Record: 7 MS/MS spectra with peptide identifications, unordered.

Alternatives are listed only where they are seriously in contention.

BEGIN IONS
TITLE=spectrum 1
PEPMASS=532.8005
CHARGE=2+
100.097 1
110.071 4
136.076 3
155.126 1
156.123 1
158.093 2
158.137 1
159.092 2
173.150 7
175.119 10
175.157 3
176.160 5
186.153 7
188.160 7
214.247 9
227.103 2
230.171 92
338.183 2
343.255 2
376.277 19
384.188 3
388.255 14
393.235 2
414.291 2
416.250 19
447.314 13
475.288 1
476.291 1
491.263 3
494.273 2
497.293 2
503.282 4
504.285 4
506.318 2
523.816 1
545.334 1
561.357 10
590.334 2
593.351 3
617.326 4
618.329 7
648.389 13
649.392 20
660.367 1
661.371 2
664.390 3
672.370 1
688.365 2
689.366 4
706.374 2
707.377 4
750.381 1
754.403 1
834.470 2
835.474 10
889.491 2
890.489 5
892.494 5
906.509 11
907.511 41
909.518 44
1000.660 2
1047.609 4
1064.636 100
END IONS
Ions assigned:
ion	m/z
y1 +R	175.119
y6	672.370
b1 +(tmt)-Y	393.235
b2 +L	506.318
b3 +S	593.351
b4 +A	664.390
b6 +PE	890.489
y1-NH3	158.093
y3-NH3	384.188
imm Y	136.076
cleaved tag	230.171
Suggested sequence: (tmt)-YLSAPER 0.90
Chemical formula: C45[13C]4H78N11[15N]O14 | Error: -0.0 ppm

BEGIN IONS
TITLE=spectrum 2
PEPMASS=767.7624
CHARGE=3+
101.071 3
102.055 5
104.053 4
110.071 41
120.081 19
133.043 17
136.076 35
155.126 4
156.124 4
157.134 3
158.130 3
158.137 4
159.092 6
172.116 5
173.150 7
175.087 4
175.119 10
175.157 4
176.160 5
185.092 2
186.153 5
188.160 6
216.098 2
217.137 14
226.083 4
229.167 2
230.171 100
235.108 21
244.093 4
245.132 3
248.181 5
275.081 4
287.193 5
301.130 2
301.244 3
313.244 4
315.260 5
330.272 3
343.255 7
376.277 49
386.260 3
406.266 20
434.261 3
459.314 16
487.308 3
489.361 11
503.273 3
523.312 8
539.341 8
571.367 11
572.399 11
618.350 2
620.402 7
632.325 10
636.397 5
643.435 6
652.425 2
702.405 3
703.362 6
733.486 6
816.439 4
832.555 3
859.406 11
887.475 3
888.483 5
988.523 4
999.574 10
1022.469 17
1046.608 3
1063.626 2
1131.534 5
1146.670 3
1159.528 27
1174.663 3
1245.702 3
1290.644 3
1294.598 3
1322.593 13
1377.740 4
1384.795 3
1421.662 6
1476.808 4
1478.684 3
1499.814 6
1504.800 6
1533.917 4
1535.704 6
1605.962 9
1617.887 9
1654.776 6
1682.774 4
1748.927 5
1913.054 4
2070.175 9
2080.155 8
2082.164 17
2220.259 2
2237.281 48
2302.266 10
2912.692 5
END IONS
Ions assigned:
ion	m/z
y1 +K(tmt)	376.277
y2 +I	489.361
y3 +M	620.402
y4 +L	733.486
y5 +V	832.555
y7 +AC(cam)	1063.626
y10 +GK(tmt)Q	1605.962
b1 +(tmt)-G	287.193
b2 +F	434.261
y8-NH3	1174.663
b4-CH4SO	632.325
b6-CH4SO	1046.608
b8-CH4SO	1245.702
b10-CH4SO	1504.800
b11-CH4SO	1617.887
b12-CH4SO	1748.927
a2	406.266
imm Q	101.071
imm M	104.053
imm F	120.081
imm C(cam)	133.043
cleaved tag	230.171
Suggested sequence: (tmt)-GFM(ox)DGK(tmt)QAC(cam)VLMIK(tmt) 0.99
Chemical formula: C93[13C]12H176N21[15N]3O26S3 | Error: -0.4 ppm | Taxon: Homo sapiens

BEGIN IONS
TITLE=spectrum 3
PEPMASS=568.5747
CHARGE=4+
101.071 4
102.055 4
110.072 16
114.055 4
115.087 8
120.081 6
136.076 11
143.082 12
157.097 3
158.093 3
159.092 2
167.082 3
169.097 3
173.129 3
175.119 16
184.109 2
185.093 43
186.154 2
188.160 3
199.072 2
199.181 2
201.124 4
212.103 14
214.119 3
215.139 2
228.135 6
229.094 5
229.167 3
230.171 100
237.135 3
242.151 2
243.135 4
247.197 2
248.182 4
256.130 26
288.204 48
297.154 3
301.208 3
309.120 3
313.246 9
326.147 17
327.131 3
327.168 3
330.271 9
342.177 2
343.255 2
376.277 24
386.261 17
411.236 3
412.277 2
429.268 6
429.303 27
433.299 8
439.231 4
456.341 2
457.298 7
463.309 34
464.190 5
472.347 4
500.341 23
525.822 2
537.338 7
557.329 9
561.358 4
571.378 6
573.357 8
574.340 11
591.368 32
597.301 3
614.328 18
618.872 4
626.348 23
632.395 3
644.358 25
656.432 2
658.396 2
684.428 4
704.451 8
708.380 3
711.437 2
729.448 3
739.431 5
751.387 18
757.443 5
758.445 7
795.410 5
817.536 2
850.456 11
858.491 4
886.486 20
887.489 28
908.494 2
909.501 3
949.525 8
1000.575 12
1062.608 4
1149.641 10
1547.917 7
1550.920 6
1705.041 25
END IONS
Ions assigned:
ion	m/z
y1 +R	175.119
y2 +L	288.204
y6	614.328
y7 +H	751.387
y8 +V	850.456
y9 +V	949.525
y10 +L	1062.608
y11 +S	1149.641
b1 +(ac)-A	114.055
b2 +A	185.093
b3 +A	256.130
b4 +A	327.168
b5 +K(tmt)	684.428
y1-NH3	158.093
y6-NH3	597.301
b2-H2O	167.082
a2	157.097
a3	228.135
a5	656.432
int. GPG	212.103
int. AAA	214.119
int. PNN	326.147
int. GPGD	327.131
int. NNL	342.177
int. PNNL	439.231
int. AAK(tmt)	500.341
int. AAAK(tmt)	571.378
imm H	110.072
cleaved tag	230.171
Suggested sequence: (ac)-AAAAK(tmt)PNNLSLVVHGPGDLR 0.99
Chemical formula: C97[13C]4H168N29[15N]O29 | Error: -0.0 ppm | Taxon: Homo sapiens

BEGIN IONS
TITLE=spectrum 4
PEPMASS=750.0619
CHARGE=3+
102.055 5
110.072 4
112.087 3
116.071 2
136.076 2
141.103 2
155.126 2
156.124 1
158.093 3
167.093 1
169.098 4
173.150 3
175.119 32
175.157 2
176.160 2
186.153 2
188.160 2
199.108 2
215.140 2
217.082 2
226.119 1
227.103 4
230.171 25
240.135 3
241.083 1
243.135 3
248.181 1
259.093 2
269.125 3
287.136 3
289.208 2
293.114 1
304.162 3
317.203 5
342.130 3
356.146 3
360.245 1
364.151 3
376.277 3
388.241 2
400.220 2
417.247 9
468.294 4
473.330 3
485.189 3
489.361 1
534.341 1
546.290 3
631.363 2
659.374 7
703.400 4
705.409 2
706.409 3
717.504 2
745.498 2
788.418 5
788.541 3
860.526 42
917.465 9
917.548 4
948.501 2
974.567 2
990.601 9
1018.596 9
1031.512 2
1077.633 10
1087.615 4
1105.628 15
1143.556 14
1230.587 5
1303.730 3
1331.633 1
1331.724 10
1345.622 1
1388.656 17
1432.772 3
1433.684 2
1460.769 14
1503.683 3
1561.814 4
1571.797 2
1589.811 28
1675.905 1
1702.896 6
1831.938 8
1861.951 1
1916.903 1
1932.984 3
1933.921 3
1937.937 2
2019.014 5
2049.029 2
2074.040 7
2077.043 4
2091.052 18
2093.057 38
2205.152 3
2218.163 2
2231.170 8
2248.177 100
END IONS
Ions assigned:
ion	m/z
y1 +R	175.119
y2 +E	304.162
y3 +I	417.247
y4 +E	546.290
y5 +I	659.374
y6 +E	788.418
y7 +E	917.465
y9 +PE	1143.556
y10 +S	1230.587
y11 +T	1331.633
y12 +G	1388.656
y13 +D	1503.683
b1 +(tmt)-S	317.203
b2 +A	388.241
b3 +K(tmt)	745.498
b4 +D	860.526
b5 +G	917.548
b6 +T	1018.596
b7 +S	1105.628
b9 +PE	1331.724
b10 +E	1460.769
b11 +E	1589.811
b12 +I	1702.896
b13 +E	1831.938
y1-NH3	158.093
y2-NH3	287.136
y3-NH3	400.220
b7-H2O	1087.615
b11-H2O	1571.797
a1	289.208
a2	360.245
a3	717.504
a6	990.601
a7	1077.633
a9	1303.730
a10	1432.772
a11	1561.814
precursor	2248.177
int. PE-CO	199.108
int. EI-CO	215.140
int. PE	227.103
int. EE-H2O	241.083
int. EI	243.135
int. EE	259.093
int. PEE	356.146
int. PEEE	485.189
int. K(tmt)DGT	631.363
imm E	102.055
imm R-NH3	112.087
cleaved tag	230.171
Suggested sequence: (tmt)-SAK(tmt)DGTSPEEEIEIER 0.99
Chemical formula: C89[13C]8H160N22[15N]2O36 | Error: +0.1 ppm | Taxon: Homo sapiens

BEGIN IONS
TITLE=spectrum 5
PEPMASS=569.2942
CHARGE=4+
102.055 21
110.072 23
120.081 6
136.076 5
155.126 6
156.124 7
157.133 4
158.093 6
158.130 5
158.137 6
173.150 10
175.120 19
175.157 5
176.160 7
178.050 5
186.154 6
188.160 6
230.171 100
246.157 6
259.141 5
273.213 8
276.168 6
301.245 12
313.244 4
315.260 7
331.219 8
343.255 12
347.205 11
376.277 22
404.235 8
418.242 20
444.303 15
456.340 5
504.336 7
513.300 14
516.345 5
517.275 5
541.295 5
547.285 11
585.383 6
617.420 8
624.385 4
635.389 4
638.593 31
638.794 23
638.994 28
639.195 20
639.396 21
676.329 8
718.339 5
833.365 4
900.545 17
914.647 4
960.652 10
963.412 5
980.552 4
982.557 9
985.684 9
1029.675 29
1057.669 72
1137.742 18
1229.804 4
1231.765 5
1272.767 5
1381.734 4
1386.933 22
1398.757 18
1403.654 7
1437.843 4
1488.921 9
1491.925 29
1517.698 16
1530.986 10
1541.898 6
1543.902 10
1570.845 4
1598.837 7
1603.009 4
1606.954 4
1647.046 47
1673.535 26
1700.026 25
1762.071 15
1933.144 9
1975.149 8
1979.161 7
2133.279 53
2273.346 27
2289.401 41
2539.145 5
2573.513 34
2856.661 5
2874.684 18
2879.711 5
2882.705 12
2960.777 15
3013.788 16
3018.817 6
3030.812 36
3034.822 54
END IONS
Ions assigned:
ion	m/z
y1 +R	175.120
y2 +T	276.168
y3 +A	347.205
y4 +A	418.242
y5 +E	547.285
y6 +E	676.329
y13	1403.654
y14 +N	1517.698
b1 +(tmt)-T	331.219
b2 +L	444.303
b11	1398.757
b13 +AE	1598.837
y1-NH3	158.093
y2-NH3	259.141
b11-NH3	1381.734
a13	1570.845
imm E	102.055
cleaved tag	230.171
Suggested sequence: (tmt)-TLAEINANRADAEEEAATR 0.90
Chemical formula: C90[13C]4H157N28[15N]O36 | Error: +1.2 ppm | Taxon: Homo sapiens

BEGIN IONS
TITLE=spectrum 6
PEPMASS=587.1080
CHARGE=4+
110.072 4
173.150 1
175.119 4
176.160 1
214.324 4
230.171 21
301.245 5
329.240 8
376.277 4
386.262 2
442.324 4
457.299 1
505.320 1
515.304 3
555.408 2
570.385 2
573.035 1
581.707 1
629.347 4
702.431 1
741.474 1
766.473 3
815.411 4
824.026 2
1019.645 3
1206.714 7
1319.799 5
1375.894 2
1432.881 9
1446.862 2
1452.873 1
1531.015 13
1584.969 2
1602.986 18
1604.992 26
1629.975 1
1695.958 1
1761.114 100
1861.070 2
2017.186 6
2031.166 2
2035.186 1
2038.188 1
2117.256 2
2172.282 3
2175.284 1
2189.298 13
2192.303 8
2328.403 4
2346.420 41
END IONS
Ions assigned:
ion	m/z
y1 +R	175.119
y9	1531.015
y11^3 +AD	573.035
y14 +GEN	2017.186
b1 +(tmt)-V	329.240
b2 +G	386.262
b3 +E	515.304
b4 +N	629.347
b6 +AD	815.411
a1	301.245
cleaved tag	230.171
Suggested sequence: (tmt)-VGENADSQIK(tmt)LSIK(tmt)R 0.90
Chemical formula: C94[13C]12H184N25[15N]3O30 | Error: -0.8 ppm | Taxon: Homo sapiens

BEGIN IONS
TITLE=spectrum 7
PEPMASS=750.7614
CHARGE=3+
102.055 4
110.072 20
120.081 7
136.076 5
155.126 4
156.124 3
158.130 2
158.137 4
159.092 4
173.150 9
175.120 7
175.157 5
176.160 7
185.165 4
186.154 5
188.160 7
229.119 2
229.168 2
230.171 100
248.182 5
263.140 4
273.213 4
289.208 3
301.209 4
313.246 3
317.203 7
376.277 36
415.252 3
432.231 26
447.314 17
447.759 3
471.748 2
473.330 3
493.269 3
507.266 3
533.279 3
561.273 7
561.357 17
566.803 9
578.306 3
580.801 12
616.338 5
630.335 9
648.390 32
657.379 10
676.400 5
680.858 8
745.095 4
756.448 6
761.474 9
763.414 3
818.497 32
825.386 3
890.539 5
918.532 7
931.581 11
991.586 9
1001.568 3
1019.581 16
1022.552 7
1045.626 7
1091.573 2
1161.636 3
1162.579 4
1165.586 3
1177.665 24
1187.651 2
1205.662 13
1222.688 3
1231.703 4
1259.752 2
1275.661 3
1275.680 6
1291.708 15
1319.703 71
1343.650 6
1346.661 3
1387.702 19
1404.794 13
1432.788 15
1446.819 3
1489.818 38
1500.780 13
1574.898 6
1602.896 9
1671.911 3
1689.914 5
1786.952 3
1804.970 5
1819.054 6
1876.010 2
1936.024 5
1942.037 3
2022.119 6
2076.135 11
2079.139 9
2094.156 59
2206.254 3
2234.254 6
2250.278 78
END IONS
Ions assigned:
ion	m/z
y1 +K(tmt)	376.277
y2 +A	447.314
y3 +N	561.357
y4 +S	648.390
y5 +L	761.474
y6 +G	818.497
y7 +L	931.581
y8 +N	1045.626
y9 +W	1231.703
y12 +EK(tmt)T	1819.054
b1 +(tmt)-S	317.203
b2 +D	432.231
b3 +E	561.273
b4 +K(tmt)	918.532
b5 +T	1019.581
b6 +W	1205.662
b7 +N	1319.703
b8 +L	1432.788
b9 +G	1489.818
b10 +L	1602.896
b11 +S	1689.914
b5-H2O	1001.568
b6-H2O	1187.651
b11-H2O	1671.911
b12-NH3	1786.952
a1	289.208
a3	533.279
a4	890.539
a5	991.586
a6	1177.665
a7	1291.708
a8	1404.794
a10	1574.898
precursor-NH3^3	745.095
precursor	2250.278
imm E	102.055
imm W	159.092
cleaved tag	230.171
Suggested sequence: (tmt)-SDEK(tmt)TWNLGLSNAK(tmt) 0.99
Chemical formula: C91[13C]12H167N22[15N]3O30 | Error: -0.0 ppm | Taxon: Homo sapiens

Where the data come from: organism=Homo sapiens. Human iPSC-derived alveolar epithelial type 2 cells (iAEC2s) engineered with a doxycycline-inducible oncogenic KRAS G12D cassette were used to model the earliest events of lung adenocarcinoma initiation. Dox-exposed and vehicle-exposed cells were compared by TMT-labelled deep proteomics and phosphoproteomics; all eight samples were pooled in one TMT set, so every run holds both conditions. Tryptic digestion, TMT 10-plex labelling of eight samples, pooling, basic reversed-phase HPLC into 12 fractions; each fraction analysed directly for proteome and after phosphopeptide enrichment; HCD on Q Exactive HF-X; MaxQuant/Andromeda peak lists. The protease used was trypsin. Measurements were performed with Q Exactive HF-X as the instrument. Where isotope peaks gave a fragment's charge, it was converted to its singly charged m/z.